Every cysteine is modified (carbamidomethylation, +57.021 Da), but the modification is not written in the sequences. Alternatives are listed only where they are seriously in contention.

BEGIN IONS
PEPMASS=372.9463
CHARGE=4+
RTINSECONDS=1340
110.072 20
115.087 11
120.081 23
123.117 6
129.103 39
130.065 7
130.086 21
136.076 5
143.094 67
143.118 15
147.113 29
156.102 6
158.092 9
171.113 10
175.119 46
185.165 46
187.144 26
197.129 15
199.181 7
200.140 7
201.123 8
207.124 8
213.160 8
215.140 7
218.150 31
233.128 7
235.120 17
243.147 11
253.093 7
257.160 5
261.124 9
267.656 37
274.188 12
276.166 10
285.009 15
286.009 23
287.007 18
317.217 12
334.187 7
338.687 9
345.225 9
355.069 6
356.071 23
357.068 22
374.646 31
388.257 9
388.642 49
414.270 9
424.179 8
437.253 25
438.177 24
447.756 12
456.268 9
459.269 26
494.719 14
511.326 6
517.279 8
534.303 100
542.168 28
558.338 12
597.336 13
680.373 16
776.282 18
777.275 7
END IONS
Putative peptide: CEHDPHVLLAVAK
P(correct): 99%
Next best: -
Molecular formula: C65H105N19O19S
Matched intensity: 27%
Backbone bonds with an ion: 8 of 12
Order not fixed by the main ion series: C1-D4, P5-H6
Ions assigned: imm. H (110.072), y1-18 (129.103), y1-17 (130.086), y1 (147.113), y2-18 (200.140), y2-17 (201.123), y2 (218.150), y3 (317.217), int PHV (334.187), y4 (388.257), b6(2+) (388.642), b7(2+) (438.177), b8(2+) (494.719), b4 (542.168), b6 (776.282)

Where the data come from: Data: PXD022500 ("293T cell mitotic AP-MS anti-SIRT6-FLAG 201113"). Biological source: Homo sapiens. Experimental condition: strain: HEK293T; material: cells; treatment: paclitaxel (mitotic arrest); time: mitosis; medium: DMEM with 10% fetal bovine serum; extract: anti-FLAG immunoprecipitation, in-gel digest. Cleaved with trypsin. MS2 spectra: HCD, acquired on Q Exactive HF.